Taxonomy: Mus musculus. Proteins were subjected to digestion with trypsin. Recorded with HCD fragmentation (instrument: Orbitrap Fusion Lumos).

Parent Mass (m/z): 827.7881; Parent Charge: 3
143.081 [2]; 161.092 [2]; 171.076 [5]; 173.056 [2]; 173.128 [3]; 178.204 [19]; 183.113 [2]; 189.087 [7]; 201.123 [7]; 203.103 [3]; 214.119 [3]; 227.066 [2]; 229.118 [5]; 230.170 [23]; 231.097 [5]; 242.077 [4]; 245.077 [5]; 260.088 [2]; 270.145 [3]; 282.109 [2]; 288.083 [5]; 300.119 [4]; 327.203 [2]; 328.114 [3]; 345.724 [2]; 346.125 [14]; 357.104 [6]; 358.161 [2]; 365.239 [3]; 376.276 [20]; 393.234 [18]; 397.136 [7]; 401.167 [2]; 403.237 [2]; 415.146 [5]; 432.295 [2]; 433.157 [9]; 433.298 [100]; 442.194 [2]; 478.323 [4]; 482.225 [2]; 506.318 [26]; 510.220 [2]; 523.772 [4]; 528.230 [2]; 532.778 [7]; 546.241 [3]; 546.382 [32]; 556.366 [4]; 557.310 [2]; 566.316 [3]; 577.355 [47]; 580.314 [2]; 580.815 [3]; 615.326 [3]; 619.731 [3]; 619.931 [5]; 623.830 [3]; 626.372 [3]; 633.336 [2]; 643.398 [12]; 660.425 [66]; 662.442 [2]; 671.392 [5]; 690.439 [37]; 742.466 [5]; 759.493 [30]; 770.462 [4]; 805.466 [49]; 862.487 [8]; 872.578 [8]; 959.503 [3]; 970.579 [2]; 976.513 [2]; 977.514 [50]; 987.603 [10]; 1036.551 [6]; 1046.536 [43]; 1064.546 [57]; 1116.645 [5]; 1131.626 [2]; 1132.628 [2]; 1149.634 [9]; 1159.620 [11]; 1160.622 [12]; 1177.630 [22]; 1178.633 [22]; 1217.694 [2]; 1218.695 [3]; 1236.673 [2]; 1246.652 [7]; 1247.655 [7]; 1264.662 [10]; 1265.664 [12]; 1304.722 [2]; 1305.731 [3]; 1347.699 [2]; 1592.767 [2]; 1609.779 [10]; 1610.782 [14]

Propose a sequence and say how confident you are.
(tmt)-YIALDGDSLSTEDLVNLGK(tmt) [near certain, 99%]

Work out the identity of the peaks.
y1 (376.276), y2 (433.298), y3 (546.382), y4 (660.425), y5 (759.493), y6 (872.578), y7 (987.603), y8 (1116.645), y9 (1217.694), y10 (1304.722), b1 (393.234), b2 (506.318), b3 (577.355), b4 (690.439), b5 (805.466), b6 (862.487), b7 (977.514), b8 (1064.546), b9 (1177.630), b10 (1264.662), b13 (1609.779), y4-NH3 (643.398), y5-NH3 (742.466), y7-NH3 (970.579), y18-NH3++ (1036.551), b7-H2O (959.503), b8-H2O (1046.536), b9-H2O (1159.620), b10-H2O (1246.652), b11-H2O (1347.699), a1 (365.239), a2 (478.323), a4 (662.442), a9 (1149.634), a10 (1236.673), int ST-CO (161.092), int ST-H2O (171.076), int DG (173.056), int SL-CO (173.128), int SL-H2O (183.113), int ST (189.087), int SL (201.123), int TE-CO (203.103), int VN (214.119), int ED-H2O (227.066), int LD (229.118), int TE (231.097), int GDS-H2O (242.077), int ED (245.077), int GDS (260.088), int DGD (288.083), int LVN (327.203), int TED-H2O (328.114), int TED (346.125), int EDL (358.161), int LDGD (401.167), int STED (433.157), intact tag (230.170), b9-H2O M+1 (1160.622), b9 M+1 (1178.633), y9 M+1 (1218.695), b10-H2O M+1 (1247.655), b10 M+1 (1265.664), y10 M+1 (1305.731), b13 M+1 (1610.782)

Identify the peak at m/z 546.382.
The peak at m/z 546.382 is assigned to y3, which represents the last 3 residues (LGK), charge 1+.

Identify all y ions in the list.
y1, y2, y3, y4, y5, y6, y7, y8, y9 and y10.

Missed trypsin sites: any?
No missed sites.